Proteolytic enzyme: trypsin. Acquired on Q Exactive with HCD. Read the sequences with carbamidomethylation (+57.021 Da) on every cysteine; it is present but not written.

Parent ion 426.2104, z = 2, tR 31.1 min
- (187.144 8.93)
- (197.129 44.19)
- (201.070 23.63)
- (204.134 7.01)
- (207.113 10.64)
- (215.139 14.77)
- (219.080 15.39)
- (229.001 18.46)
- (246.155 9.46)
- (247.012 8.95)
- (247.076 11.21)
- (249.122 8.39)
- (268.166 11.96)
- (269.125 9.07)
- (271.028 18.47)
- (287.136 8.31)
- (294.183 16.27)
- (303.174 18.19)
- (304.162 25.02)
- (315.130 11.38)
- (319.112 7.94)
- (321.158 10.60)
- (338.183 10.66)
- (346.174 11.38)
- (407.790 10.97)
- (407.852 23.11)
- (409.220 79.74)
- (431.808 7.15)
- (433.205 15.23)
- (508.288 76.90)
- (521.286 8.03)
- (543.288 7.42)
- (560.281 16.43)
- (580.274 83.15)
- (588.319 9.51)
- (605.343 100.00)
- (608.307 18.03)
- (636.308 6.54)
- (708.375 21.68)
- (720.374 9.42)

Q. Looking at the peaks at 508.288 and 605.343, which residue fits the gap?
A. Observed 97.055, residue mass 97.053, matched to proline (P).

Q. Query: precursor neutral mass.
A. Neutral mass = 2 × (m/z − 1.00728) = 850.406 Da.

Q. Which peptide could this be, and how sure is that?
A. MDPVAYR (near certain, 99%)

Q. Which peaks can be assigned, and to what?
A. 338.183 y2, 409.220 y3, 508.288 y4, 605.343 y5, 303.174 y5^2, 720.374 y6, 247.076 b2, 321.158 y2-NH3, 588.319 y5-NH3, 219.080 a2, 197.129 internal PV, 268.166 internal PVA

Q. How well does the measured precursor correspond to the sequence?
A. Against the calculated m/z of 426.2076, the error is +6.5 ppm.